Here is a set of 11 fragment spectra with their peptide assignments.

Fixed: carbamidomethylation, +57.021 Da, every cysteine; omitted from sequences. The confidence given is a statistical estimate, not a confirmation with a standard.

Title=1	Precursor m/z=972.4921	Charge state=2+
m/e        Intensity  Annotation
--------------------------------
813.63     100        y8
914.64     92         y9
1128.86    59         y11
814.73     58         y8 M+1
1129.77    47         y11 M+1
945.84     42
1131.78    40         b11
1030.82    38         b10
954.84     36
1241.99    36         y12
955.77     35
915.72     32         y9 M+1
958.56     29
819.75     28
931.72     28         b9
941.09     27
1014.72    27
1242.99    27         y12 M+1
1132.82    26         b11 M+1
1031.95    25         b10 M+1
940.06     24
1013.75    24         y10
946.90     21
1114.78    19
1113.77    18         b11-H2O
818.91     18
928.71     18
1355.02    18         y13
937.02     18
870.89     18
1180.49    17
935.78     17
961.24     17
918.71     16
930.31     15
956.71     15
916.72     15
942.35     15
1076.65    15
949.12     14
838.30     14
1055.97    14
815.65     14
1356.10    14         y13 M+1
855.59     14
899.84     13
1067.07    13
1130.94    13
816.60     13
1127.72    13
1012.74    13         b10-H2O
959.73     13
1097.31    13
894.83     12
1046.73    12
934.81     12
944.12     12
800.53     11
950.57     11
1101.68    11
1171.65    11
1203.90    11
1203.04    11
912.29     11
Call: GCDGSLLLDVTPGGQVVEK
Confidence: 90%
Mods: only the fixed ones
Bonds covered: 6 of 18
Protein: Peroxidase (SELMODRAFT_182951, D8SV34)
Taxon: Selaginella moellendorffii

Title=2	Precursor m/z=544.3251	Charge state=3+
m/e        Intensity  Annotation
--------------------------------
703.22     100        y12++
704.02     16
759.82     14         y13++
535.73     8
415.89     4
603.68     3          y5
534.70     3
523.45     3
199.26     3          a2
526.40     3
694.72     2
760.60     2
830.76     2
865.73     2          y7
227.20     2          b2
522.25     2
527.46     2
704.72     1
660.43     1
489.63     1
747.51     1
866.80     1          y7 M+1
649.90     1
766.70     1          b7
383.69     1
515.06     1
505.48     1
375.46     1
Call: IIGKPEQYVMIVLK
Confidence: 90%
Mods: none
Bonds covered: 4 of 13
Protein: L-dopachrome isomerase (SELMODRAFT_147673, D8QR97)
Taxon: Selaginella moellendorffii

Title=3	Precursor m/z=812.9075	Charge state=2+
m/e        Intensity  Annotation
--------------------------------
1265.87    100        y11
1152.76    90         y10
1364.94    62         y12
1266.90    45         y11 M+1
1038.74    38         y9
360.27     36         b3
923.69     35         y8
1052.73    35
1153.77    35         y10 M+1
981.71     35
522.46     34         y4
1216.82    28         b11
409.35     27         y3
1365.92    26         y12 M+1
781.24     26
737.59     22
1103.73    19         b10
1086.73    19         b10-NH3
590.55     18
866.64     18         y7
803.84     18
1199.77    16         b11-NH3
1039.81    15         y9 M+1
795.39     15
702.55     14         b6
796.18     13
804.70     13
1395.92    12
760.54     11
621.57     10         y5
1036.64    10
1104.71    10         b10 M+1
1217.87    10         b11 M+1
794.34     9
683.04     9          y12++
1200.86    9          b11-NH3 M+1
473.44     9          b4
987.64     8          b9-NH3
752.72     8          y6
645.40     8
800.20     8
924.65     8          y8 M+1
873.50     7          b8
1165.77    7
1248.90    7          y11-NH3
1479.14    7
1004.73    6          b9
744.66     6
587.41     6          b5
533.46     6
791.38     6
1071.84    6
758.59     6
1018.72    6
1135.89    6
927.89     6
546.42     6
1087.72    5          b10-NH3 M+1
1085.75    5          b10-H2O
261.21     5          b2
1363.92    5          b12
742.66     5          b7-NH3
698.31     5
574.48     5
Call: M(ox)IVLNDGNMVIFDK
Confidence: 99%
Mods: oxidation on M1
Bonds covered: 11 of 13
Protein: Bulb-type lectin domain-containing protein (SELMODRAFT_438249, D8QVB2)
Taxon: Selaginella moellendorffii

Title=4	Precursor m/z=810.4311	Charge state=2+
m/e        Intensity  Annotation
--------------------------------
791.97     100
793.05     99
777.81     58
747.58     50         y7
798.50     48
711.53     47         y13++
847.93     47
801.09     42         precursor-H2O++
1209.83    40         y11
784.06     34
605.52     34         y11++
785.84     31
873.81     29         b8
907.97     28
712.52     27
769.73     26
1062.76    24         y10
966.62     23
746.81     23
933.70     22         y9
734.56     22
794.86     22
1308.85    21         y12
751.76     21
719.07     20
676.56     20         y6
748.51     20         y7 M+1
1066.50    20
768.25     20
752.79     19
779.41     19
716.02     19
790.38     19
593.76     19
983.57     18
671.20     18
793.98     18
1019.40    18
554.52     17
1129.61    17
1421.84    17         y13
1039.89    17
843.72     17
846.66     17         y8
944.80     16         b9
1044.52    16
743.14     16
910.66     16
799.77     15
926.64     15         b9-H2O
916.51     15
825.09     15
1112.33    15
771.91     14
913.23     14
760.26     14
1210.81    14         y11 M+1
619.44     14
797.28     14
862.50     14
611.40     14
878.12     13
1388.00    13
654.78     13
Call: VVLVM(ox)ESVADDLVSK
Confidence: 99%
Mods: oxidation on M5
Bonds covered: 8 of 14
Protein: NADP-dependent glyceraldehyde-3-phosphate dehydrogenase (SELMODRAFT_270375, D8QWI7)
Taxon: Selaginella moellendorffii

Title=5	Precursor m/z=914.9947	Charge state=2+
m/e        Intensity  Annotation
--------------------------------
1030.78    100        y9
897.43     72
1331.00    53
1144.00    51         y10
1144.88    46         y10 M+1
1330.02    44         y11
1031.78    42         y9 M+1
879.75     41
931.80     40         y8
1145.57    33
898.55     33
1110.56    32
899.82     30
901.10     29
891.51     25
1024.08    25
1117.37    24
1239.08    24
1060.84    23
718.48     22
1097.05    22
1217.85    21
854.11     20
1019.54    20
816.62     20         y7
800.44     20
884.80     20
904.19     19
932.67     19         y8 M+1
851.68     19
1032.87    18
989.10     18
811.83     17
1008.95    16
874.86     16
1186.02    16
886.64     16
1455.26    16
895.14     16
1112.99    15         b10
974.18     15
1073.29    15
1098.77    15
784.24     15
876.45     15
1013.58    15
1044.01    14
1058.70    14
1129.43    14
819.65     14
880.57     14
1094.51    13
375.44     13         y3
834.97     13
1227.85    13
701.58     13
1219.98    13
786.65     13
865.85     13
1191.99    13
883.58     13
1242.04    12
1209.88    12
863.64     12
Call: SELGLWIVDVQTLEAR
Confidence: 90%
Mods: none
Bonds covered: 7 of 15

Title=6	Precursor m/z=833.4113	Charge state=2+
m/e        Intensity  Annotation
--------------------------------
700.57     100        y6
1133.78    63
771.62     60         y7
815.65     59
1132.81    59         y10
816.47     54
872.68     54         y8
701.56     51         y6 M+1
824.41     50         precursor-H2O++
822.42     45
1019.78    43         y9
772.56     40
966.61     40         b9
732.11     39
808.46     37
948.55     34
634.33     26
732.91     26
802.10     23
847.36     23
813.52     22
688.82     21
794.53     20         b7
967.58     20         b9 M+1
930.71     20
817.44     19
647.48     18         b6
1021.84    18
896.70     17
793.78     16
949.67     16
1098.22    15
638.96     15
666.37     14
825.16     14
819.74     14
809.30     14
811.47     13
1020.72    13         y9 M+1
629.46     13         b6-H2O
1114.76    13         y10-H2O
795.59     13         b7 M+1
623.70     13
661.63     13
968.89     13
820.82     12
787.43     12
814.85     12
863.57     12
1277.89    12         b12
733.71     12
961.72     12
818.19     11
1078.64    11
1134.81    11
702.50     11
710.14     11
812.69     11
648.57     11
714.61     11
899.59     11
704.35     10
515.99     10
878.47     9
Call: TFDAVIM(ox)TAPVDDVR
Confidence: 90%
Mods: oxidation on M7
Bonds covered: 6 of 14

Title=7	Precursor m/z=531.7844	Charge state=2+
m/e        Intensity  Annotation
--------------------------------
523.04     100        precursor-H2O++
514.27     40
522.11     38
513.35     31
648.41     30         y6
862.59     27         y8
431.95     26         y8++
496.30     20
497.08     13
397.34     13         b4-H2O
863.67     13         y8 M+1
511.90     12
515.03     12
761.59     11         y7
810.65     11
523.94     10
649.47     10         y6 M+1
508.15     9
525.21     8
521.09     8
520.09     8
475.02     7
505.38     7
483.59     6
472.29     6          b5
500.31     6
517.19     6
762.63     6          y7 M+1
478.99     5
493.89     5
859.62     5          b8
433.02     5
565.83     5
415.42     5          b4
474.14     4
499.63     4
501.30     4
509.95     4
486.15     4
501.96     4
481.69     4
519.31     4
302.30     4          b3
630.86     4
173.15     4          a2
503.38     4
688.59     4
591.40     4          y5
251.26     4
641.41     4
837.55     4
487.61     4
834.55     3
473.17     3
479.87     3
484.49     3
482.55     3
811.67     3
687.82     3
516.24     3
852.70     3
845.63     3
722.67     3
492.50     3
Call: SLTIGQMQGK
Confidence: 95%
Mods: none
Bonds covered: 5 of 9

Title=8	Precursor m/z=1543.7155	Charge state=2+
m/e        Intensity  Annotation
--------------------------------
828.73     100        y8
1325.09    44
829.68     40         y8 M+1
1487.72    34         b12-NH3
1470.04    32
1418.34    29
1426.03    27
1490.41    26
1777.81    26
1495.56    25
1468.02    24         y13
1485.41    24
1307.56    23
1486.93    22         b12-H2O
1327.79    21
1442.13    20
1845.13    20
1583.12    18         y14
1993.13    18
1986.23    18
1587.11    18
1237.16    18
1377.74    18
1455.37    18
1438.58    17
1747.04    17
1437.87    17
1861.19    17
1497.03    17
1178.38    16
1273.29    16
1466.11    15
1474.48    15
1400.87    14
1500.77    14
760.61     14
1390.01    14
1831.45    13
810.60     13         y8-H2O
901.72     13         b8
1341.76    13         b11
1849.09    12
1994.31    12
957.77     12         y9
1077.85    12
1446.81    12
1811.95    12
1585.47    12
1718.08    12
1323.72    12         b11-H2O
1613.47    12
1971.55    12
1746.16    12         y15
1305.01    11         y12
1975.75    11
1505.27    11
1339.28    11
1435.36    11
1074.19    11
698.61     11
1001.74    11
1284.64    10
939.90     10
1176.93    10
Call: TPVEM(ox)VLDYYNYDYEFAEPPSVTSLK
Confidence: 90%
Mods: oxidation on M5
Bonds covered: 7 of 25

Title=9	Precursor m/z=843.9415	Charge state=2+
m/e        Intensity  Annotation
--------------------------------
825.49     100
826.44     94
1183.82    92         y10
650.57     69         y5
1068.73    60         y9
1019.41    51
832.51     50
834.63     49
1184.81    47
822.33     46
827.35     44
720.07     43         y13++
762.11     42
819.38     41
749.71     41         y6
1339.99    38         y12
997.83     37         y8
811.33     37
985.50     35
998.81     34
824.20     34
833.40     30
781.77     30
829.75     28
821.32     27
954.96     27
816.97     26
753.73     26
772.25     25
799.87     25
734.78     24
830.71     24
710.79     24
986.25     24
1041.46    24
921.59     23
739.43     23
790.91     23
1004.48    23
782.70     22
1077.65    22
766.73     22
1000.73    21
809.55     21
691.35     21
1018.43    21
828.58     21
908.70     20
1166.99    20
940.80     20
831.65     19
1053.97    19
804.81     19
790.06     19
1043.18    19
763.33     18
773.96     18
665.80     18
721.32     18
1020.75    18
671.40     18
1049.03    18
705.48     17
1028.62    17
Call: TFVGVDAFTVFQDIK
Confidence: 99%
Mods: none
Bonds covered: 7 of 14

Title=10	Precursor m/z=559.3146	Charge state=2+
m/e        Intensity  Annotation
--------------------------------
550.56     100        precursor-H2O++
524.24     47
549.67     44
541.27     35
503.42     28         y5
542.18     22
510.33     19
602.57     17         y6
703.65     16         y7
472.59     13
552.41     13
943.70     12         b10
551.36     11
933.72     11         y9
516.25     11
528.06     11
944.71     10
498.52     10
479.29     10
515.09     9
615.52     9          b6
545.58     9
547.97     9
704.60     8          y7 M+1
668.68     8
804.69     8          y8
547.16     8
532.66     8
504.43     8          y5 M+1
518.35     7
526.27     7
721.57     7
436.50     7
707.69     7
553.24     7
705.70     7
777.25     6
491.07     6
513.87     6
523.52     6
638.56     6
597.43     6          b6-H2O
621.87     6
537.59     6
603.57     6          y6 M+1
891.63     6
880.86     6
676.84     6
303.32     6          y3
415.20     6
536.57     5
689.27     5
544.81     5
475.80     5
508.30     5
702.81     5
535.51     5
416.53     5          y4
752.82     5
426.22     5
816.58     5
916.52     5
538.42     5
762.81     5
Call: LAETTVSLAGR
Confidence: 99%
Mods: none
Bonds covered: 8 of 10

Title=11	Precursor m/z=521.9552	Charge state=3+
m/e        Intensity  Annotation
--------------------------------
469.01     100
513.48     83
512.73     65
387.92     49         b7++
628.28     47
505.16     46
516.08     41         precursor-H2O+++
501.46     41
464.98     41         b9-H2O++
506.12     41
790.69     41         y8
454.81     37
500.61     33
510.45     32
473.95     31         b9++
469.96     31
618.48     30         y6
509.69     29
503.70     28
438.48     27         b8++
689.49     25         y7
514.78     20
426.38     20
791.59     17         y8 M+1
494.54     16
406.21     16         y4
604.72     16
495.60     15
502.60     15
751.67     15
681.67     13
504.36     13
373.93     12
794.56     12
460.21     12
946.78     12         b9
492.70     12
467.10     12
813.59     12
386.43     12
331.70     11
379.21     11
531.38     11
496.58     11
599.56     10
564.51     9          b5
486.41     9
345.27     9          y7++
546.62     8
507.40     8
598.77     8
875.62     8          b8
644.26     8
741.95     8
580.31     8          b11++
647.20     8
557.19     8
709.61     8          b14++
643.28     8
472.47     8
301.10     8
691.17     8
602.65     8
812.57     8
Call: AIHNQPLTAVIDGSK
Confidence: 90%
Mods: none
Bonds covered: 6 of 14
Protein: Uncharacterized protein (SELMODRAFT_24001, D8SAV1)
Taxon: Selaginella moellendorffii

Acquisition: The origin of the sample is Selaginella moellendorffii. The proteins underwent trypsin digestion. What were the spectra measured on? Orbitrap Fusion Lumos. Low-resolution MS/MS; allow 0.5 m/z on fragment masses.